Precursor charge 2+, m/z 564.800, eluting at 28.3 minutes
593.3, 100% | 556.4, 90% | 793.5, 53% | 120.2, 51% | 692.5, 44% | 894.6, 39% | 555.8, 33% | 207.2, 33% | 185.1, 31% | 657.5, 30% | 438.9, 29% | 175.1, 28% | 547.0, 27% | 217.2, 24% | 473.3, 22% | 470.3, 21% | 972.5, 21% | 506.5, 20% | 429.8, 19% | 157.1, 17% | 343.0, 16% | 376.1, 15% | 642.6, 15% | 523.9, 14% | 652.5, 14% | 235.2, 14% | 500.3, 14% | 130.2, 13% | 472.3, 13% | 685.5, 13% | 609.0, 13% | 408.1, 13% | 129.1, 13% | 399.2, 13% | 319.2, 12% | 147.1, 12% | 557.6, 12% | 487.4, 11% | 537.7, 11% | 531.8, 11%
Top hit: RWEGLPQSR
Assignment confidence: 99%
Close rivals: nothing close
Modifications: none; Chemical formula: C49H77N17O14; Calculated monoisotopic mass: 1127.5836 Da; Explained intensity: 22%; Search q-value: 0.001; Neutral mass: 1127.585 Da
Matched peaks: a(1) = 129.1 | y(1)-H2O = 157.1 | y(1) = 175.1 | b(2) = 343.0 | y(4)-NH3 = 470.3 | b(3) = 472.3 | y(4) = 487.4 | p-H2O^2 = 555.8 | b(5) = 642.6 | y(6) = 657.5 | y(8) = 972.5

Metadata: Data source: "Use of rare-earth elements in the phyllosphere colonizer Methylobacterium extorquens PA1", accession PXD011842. The sample derives from Methylorubrum extorquens PA1. Conditions of this sample: strain: PA1; material: bacterial cells. Cleaved with trypsin. Spectra were acquired by HCD fragmentation; the instrument was Orbitrap Fusion. Fragment masses are of low resolution, good to about 0.5 m/z.